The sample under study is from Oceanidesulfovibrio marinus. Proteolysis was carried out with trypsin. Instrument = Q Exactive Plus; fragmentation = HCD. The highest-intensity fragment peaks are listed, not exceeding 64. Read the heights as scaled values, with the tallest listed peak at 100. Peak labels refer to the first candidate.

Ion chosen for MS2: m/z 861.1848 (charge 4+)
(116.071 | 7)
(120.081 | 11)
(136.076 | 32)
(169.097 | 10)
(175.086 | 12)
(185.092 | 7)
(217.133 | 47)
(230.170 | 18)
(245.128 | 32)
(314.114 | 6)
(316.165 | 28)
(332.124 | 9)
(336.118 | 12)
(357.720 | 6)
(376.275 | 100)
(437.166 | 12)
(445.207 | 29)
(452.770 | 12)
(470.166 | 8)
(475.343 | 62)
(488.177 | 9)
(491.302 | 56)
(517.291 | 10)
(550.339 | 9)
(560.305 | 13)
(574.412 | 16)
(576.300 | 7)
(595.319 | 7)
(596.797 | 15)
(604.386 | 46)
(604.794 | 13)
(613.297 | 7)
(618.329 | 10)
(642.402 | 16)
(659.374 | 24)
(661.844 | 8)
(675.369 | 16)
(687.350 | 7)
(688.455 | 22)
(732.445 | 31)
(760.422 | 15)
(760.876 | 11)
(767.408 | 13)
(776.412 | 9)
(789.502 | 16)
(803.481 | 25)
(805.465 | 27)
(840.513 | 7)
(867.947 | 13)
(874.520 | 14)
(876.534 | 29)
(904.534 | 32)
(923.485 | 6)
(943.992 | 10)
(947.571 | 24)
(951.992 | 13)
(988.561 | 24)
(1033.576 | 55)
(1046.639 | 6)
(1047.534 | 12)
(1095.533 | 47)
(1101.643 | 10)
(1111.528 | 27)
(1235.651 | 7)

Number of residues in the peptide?
Residue count: 29.

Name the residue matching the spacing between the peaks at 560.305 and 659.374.
For a gap of 99.069, the match is valine (V), with residue mass 99.068.

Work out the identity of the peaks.
y1: 376.275
y2: 491.302
y3: 604.386
y4: 732.445
y5: 803.481
y6: 874.520
y7: 988.561
y8: 1101.643
y14^2: 867.947
y16^2: 951.992
b4: 560.305
b5: 659.374
b6: 760.422
b7: 923.485
b9: 1095.533
y4-H2O^2: 357.720
int PSM(ox)-H2O: 314.114
int PFA: 316.165
int PSM(ox): 332.124
int YGD: 336.118
int TYGD: 437.166
int PFAE: 445.207
int PFAEPA: 613.297
Imm-F: 120.081
Imm-Y: 136.076
tag ion: 230.170

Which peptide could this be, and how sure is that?
(tmt)-GMAAVTYGDPFAEPAPSM(ox)SSQINAAQLDK(tmt)
Confidence: firm
Alternatives: none

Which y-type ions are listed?
y1, y2, y3, y4, y5, y6, y7, y8, y14 and y16.

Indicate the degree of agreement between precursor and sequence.
Computed m/z 861.1822, giving +3.0 ppm error.